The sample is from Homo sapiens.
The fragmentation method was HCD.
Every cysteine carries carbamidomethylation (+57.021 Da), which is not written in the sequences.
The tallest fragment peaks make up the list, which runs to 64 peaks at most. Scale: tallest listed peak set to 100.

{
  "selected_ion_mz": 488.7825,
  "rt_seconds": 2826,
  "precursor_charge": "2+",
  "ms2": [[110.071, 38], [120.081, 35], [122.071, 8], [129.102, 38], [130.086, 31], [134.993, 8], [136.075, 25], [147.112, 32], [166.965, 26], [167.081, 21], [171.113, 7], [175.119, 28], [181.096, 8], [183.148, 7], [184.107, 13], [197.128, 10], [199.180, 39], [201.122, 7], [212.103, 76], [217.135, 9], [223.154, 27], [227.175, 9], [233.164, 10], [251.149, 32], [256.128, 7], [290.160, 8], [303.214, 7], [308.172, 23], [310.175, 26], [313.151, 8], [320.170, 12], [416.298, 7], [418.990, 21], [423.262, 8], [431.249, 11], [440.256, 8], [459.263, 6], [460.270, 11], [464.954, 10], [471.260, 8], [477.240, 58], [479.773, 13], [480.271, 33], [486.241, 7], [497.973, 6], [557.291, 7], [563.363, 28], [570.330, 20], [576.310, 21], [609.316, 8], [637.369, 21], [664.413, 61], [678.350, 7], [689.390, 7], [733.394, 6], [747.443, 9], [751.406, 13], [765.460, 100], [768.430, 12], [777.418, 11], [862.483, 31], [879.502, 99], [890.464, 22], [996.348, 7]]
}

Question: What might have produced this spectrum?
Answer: PNTTFLRK, probability 99%

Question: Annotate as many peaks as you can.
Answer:
120.081 immonium F
129.102 y1-H2O
130.086 y1-NH3
147.112 y1
184.107 a2
212.103 b2
303.214 y2
313.151 b3
416.298 y3
431.249 y7-H2O^2+
440.256 y7^2+
479.773 parent-H2O^2+
480.271 parent-NH3^2+
563.363 y4
664.413 y5
765.460 y6
862.483 y7-NH3
879.502 y7

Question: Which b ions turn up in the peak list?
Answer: b2 and b3.

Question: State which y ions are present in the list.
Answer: y1, y2, y3, y4, y5, y6 and y7.

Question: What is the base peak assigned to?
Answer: m/z 765.460, ion y6, the last 6 residues (TTFLRK), charge 1+.